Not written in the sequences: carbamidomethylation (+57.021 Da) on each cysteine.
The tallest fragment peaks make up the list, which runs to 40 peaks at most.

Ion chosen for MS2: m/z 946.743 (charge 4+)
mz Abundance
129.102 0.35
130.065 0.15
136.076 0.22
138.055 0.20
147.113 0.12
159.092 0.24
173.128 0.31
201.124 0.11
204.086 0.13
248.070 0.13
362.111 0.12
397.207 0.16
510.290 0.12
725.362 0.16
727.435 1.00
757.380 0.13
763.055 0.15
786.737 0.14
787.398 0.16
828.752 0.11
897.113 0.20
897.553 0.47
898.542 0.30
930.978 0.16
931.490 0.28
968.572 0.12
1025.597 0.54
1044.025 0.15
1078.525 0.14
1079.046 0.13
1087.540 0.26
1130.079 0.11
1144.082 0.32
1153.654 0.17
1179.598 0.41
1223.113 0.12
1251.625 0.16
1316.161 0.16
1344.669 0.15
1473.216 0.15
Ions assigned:
  727.435 y7
  1025.597 y11
  1179.598 b23²⁺
  129.102 y1-H2O
  1144.082 b22²⁺
  1087.540 b21²⁺
  1153.654 y13
  725.362 b21³⁺
  930.978 b18²⁺
  397.207 int(PALD)
  1251.625 b25²⁺
  1316.161 b26²⁺
  1044.025 b20²⁺
  763.055 b22³⁺
  1344.669 b27²⁺
  1078.525 b21-H2O²⁺
  786.737 b23³⁺
  248.070 int(CS)
  147.113 y1
  968.572 y10
  1223.113 b24²⁺
  510.290 int(PALDL)
  201.124 y2-NH3
Potential peptides:
  [Acetyl]-GTPGEGLGRCSHALIRGVPESLASGEGAGAGLPALDLAK | high
Modified residues: acetylation on the N-terminus; Formula: C161H267N49O54S; Calculated mass: 3782.9374 Da; Share of listed intensity explained: 61%; Bond coverage: 13 of 38; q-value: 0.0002; Protein match: Putative hydrolase DDAH2 (DDAH2, O95865); Location: 2-40; Taxon: Homo sapiens; Order taken from the database: G1-V18, P19-E20, A30-L32, P33-A38

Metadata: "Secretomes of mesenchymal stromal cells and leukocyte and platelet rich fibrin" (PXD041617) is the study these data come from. Organism of origin: Homo sapiens. Protein digestion was performed with trypsin. Measured on LTQ Orbitrap Elite (HCD).